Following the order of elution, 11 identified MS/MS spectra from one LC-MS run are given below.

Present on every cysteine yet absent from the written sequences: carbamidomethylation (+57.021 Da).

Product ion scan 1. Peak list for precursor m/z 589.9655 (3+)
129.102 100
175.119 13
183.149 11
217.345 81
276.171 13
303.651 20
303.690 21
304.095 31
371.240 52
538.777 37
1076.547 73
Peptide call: GDMLFKPIDENHPVR - fairly high, 90%
Molecular formula: C78H122N22O23S; Calculated mass: 1766.8774 Da; Source protein: DNA translocase FtsK (ftsK, Q8DSX7); Taxon: Streptococcus mutans; Residues whose order the peaks leave open: G1-M3, L4-K6, P7-H12, P13-V14
Peak identities: 1076.547 [y9], 371.240 [y3], 538.777 [y9^2+], 304.095 [b3], 175.119 [y1], 276.171 [int(FK)]

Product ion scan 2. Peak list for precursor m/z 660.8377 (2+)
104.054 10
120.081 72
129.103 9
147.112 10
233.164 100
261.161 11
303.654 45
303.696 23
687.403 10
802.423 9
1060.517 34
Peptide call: FIEEDNDVVIK - fairly high, 90%
Molecular formula: C59H93N13O21; Calculated mass: 1319.6609 Da; Source protein: Protein translocase subunit SecA (secA, Q8DSF0); Taxon: Streptococcus mutans; Residues whose order the peaks leave open: F1-I2, N6-I10
Peak identities: 233.164 [a2], 120.081 [Imm-F], 1060.517 [y9], 261.161 [b2], 147.112 [y1], 687.403 [y6], 129.103 [y1-H2O], 802.423 [y7]

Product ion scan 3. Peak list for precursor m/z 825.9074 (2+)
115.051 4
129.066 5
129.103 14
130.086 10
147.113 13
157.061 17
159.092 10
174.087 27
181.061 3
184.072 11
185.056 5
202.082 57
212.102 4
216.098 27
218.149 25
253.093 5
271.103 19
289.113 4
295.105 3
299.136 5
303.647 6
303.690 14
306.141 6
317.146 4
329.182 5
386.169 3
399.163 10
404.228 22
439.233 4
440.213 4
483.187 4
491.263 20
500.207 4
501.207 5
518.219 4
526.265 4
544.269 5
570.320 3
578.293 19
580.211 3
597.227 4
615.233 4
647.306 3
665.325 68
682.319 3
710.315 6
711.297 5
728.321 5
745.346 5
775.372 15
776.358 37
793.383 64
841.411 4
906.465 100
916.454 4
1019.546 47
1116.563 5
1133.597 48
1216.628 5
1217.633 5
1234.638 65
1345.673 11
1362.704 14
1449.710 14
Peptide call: NSSQTNLLQSSSWAK - high, 99%
Molecular formula: C69H111N21O26; Calculated mass: 1649.8009 Da; Source protein: Aminoacyltransferase (IGS65_004440, A0AAX1K6G2); Taxon: Streptococcus mutans; Residues whose order the peaks leave open: N1-S2
Peak identities: 906.465 [y8], 665.325 [y6], 1234.638 [y11], 793.383 [y7], 202.082 [b2], 1133.597 [y10], 1019.546 [y9], 776.358 [y7-NH3], 216.098 [int(SQ)], 174.087 [a2], 218.149 [y2], 404.228 [y3], 491.263 [y4], 578.293 [y5], 271.103 [b3-H2O], 775.372 [y7-H2O], 1362.704 [y12], 129.103 [y1-H2O], 147.113 [y1], 1345.673 [y12-NH3], 184.072 [b2-H2O], 130.086 [y1-NH3], 159.092 [Imm-W], 399.163 [b4-H2O], 1116.563 [y10-NH3], 1217.633 [y11-H2O isotope], 728.321 [b7-NH3], 745.346 [b7], 1216.628 [y11-H2O], 329.182 [int(TNL)], 299.136 [int(SQT-H2O)], 185.056 [b2-NH3], 289.113 [b3], 317.146 [int(SQT)], 500.207 [b5-H2O], 841.411 [b8-NH3], 518.219 [b5], 615.233 [b6-NH3], 647.306 [y6-H2O]

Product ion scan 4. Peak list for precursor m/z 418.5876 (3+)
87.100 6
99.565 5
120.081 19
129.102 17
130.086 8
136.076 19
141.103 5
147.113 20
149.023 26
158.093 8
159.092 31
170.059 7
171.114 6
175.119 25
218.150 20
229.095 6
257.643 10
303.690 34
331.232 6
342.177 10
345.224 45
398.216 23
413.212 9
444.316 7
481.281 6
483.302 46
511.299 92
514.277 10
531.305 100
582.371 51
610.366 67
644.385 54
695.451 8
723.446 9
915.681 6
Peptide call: RGPSLVIWGIR - high, 99%
Molecular formula: C58H96N18O13; Calculated mass: 1252.7404 Da; Source protein: Glutamate synthase subunit beta (IGS65_006030, A0AAX1K0D5); Taxon: Streptococcus mutans; Residues whose order the peaks leave open: R1-S4, G9-I10
Peak identities: 531.305 [y4], 511.299 [b5], 610.366 [b6], 644.385 [y5], 582.371 [a6], 483.302 [a5], 345.224 [y3], 159.092 [Imm-W], 175.119 [y1], 398.216 [b4], 514.277 [y4-NH3], 257.643 [y4-NH3^2+], 723.446 [b7], 695.451 [a7], 158.093 [y1-NH3], 171.114 [int(GI)]

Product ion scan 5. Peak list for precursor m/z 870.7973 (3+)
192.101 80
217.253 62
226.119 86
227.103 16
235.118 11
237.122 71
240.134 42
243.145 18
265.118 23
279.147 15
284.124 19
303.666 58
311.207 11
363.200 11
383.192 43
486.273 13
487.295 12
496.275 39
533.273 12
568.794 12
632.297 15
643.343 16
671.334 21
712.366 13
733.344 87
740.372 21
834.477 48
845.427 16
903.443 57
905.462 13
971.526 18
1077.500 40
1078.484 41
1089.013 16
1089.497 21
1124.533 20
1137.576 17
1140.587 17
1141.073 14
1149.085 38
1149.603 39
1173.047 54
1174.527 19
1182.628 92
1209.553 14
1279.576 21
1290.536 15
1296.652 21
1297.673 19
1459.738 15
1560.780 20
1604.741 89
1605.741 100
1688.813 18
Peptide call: ANKPGEVLIQTYNPNHYAIQLAR - fairly high, 90%
Molecular formula: C117H184N34O34; Calculated mass: 2609.3714 Da; Source protein: Replication restart protein PriA (priA, A0AAX1JZV9); Taxon: Streptococcus mutans; Residues whose order the peaks leave open: A1-K3, P4-Q10, Y12-N13, P14-N15, Y17-I19, Q20-R23
Peak identities: 1182.628 [y10], 226.119 [b5-NH3^2+], 834.477 [y7], 383.192 [int(PGEV)], 496.275 [int(PGEVL)], 1149.085 [y20^2+], 1560.780 [y13], 1297.673 [b12-NH3], 284.124 [int(PGE)], 971.526 [y8], 1140.587 [y20-NH3^2+], 1459.738 [y12], 486.273 [y8^2+], 487.295 [y4]

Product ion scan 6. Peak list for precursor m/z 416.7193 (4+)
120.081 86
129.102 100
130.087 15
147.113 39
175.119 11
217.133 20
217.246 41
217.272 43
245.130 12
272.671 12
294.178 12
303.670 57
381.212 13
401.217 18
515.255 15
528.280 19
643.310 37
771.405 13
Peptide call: MKPFIEFKDFSFK - high, 99%
Molecular formula: C82H118N16O19S; Calculated mass: 1662.8480 Da; Source protein: Putative ABC transporter ATP-binding protein SMU_1934c (sdcBA, Q93D97); Taxon: Streptococcus mutans; Residues whose order the peaks leave open: M1-F7
Peak identities: 129.102 [y1-H2O], 120.081 [Imm-F], 147.113 [y1], 643.310 [y5], 217.133 [int(PF-CO)], 528.280 [y4], 515.255 [y8-H2O^2+], 130.087 [y1-NH3], 771.405 [y6], 381.212 [y3], 245.130 [int(PF)], 294.178 [y2]

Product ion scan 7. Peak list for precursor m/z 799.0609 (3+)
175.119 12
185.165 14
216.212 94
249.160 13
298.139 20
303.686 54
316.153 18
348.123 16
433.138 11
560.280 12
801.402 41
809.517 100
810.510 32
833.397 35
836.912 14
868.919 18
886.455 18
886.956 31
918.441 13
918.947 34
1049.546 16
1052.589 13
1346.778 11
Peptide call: VSEMIVAPYDDVDALREM(ox)AVR - fairly high, 90%
Molecular formula: C102H167N27O35S2; Calculated mass: 2394.1559 Da; Source protein: N5-carboxyaminoimidazole ribonucleotide synthase (purK, A0AAX1K281); Taxon: Streptococcus mutans; Residues whose order the peaks leave open: V1-E3, M4-I5, P8-V20
Peak identities: 801.402 [y14-CH4SO^2+], 833.397 [y14^2+], 886.956 [y16-CH4SO^2+ isotope], 298.139 [b3-H2O], 886.455 [y16-CH4SO^2+], 316.153 [b3], 868.919 [y15^2+], 918.441 [y16^2+], 175.119 [y1], 560.280 [b5]

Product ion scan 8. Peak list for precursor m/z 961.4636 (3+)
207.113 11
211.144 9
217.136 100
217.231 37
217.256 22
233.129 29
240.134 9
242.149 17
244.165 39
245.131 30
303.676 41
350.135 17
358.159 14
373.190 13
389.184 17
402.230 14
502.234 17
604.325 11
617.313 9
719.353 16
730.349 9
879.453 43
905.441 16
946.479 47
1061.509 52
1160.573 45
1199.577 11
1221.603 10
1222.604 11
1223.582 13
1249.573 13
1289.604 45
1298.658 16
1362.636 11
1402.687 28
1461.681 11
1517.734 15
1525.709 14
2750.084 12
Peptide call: MIAGLEDITEGNLYIDDKLM(ox)NDASPK - fairly high, 90%
Molecular formula: C123H200N30O45S2; Calculated mass: 2881.3725 Da; Source protein: Sn-glycerol-3-phosphate ABC transporter ATP-binding protein UgpC (ugpC, A0AAX1K3J9); Taxon: Streptococcus mutans; Residues whose order the peaks leave open: M1-I2, A3-G4, L5-D7, I8-E10, G11-L13, D16-D22, A23-S24, P25-K26
Peak identities: 217.136 [a2], 244.165 [y2], 245.131 [b2], 242.149 [int(IAG)], 1298.658 [y12-CH4SO], 905.441 [y16^2+], 358.159 [int(LED)], 402.230 [y4], 1525.709 [y13], 373.190 [b4], 1249.573 [y11], 1362.636 [y12], 730.349 [b7]

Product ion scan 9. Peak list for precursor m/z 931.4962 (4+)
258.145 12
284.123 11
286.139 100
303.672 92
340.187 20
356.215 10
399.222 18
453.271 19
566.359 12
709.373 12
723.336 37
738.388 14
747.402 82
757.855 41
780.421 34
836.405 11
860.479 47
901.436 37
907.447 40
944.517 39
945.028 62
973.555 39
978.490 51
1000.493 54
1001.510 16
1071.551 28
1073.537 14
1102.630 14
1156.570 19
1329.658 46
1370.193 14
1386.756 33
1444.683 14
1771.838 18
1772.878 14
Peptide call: RTENIESAVAEENASGIPEIIIGDLQILPDAFVAK - fairly high, 90%
Molecular formula: C164H268N42O56; Calculated mass: 3721.9414 Da; Source protein: Transcriptional regulatory protein WalR (covR, Q93MY4); Taxon: Streptococcus mutans; Residues whose order the peaks leave open: R1-A8, E11-A14, S15-I17, P18-I22, G23-Q26, P29-K35
Peak identities: 286.139 [int(IGD)], 747.402 [y7], 1000.493 [b9], 860.479 [y8], 757.855 [b14^2+], 973.555 [y9], 901.436 [b8], 1386.756 [y13], 1071.551 [b10], 340.187 [int(IPE)], 453.271 [int(IPEI)], 399.222 [int(IIGD)], 1771.838 [b17], 258.145 [int(SAV)], 284.123 [int(PDA)], 356.215 [int(EII)]

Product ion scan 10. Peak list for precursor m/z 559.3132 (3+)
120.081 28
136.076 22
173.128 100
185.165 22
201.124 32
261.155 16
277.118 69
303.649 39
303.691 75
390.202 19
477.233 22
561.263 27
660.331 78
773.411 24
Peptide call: SLFELVTLLVDNANK - fairly high, 90%
Molecular formula: C76H126N18O24; Calculated mass: 1674.9192 Da; Source protein: histidine kinase (IGS65_003555, A0AAX1K4I9); Taxon: Streptococcus mutans; Residues whose order the peaks leave open: S1-L2, F3-E4, L5-L8, D11-A13, N14-K15
Peak identities: 173.128 [a2], 660.331 [y6], 277.118 [int(FE)], 201.124 [b2], 120.081 [Imm-F], 561.263 [y5], 773.411 [y7], 477.233 [b4], 390.202 [int(LFE)], 261.155 [y2]

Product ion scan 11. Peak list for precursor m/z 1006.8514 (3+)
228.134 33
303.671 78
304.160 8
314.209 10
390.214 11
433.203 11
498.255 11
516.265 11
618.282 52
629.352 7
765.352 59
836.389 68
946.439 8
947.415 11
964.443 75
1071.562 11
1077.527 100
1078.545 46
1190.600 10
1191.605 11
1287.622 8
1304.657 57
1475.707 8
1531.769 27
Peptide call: SLLSDINTNLSESIGGINIIQAFGQEER - high, 99%
Molecular formula: C129H212N36O47; Calculated mass: 3017.5306 Da; Source protein: ABC transporter ATP-binding protein (IGS65_005300, A0AAX1JZM0); Taxon: Streptococcus mutans; Residues whose order the peaks leave open: S1-L3, S4-D5, N7-L10, S11-E12, S13-I14, G15-I17, G24-Q25, E27-R28
Peak identities: 1077.527 [y9], 964.443 [y8], 836.389 [y7], 765.352 [y6], 1304.657 [y11], 618.282 [y5], 228.134 [int(IN)], 1531.769 [y14], 433.203 [y3], 1191.605 [y10 isotope], 498.255 [b5-H2O], 947.415 [y8-NH3], 516.265 [b5], 1071.562 [b10], 1190.600 [y10], 314.209 [b3], 1287.622 [b12], 304.160 [y2], 946.439 [y8-H2O], 629.352 [b6]

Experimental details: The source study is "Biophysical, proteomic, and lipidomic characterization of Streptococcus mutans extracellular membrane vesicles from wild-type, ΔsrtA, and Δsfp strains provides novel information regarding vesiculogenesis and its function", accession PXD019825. The sample under study is from Streptococcus mutans serotype C. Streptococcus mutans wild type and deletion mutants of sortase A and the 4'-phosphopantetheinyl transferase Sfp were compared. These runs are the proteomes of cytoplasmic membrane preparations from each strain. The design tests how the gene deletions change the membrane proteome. Conditions of this sample: material: cytoplasmic membrane; medium: Terleckyj defined medium; genotype: wild type. Digestion enzyme: trypsin. Note that the instrument was Q Exactive HF.